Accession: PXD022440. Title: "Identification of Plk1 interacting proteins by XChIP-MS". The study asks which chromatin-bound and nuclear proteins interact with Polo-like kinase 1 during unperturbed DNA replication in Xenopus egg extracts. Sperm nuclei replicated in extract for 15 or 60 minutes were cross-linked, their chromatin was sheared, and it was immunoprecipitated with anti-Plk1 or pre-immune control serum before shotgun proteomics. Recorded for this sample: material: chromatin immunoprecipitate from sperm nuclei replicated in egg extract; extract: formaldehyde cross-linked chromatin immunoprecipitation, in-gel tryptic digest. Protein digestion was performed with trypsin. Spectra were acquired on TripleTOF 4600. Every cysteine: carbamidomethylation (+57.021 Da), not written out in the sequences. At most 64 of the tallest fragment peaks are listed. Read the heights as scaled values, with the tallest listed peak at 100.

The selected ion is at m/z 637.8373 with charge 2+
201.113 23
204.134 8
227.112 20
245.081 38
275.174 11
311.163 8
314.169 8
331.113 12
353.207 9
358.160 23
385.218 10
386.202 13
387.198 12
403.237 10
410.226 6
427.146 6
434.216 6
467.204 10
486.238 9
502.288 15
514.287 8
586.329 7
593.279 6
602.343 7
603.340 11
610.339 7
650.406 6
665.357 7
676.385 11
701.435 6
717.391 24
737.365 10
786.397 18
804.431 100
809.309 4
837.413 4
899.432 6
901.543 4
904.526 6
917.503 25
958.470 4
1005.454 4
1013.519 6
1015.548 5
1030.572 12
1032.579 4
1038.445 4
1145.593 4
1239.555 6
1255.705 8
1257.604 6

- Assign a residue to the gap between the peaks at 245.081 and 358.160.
  The two peaks differ by 113.079; this matches leucine or isoleucine (L/I), residue mass 113.084.

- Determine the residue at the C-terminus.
  That is lysine (K).

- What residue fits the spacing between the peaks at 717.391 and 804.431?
  That is a gap of 87.040, so it matches serine (S) (residue mass 87.032).

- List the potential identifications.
  EDLLSNTVQAGK
Certainty: 99%

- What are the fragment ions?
  204.134 is y2, 245.081 is b2, 275.174 is y3, 358.160 is b3, 385.218 is y4-H2O, 386.202 is y4-NH3, 403.237 is y4, 586.329 is y6-NH3, 603.340 is y6, 717.391 is y7, 786.397 is y8-H2O, 804.431 is y8, 917.503 is y9, 1030.572 is y10, 1145.593 is y11

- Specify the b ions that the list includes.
  b2 and b3.

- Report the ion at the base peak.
  The m/z 804.431 peak is y8, meaning the last 8 residues (SNTVQAGK), charge 1+.

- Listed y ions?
  y2, y3, y4, y6, y7, y8, y9, y10 and y11.

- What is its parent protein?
  4-aminobutyrate aminotransferase, mitochondrial (abat.L, Q6GM94), residues 402 to 413; the same sequence is also encoded elsewhere (other genes: 2).